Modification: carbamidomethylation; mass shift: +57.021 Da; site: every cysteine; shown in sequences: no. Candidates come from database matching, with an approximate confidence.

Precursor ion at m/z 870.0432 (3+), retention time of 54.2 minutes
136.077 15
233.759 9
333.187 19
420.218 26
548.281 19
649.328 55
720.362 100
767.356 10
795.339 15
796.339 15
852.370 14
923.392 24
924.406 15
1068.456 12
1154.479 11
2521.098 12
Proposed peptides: {"GYRDGFGASGSCEVDAVCATQSGTR": 0.60}
Neutral mass: 2607.108 Da
Ions assigned: 333.187 [y3] | 420.218 [y4] | 548.281 [y5] | 649.328 [y6] | 720.362 [y7] | 136.077 [imm(Y)]

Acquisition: The digesting enzyme was trypsin. Measured on Q Exactive HF.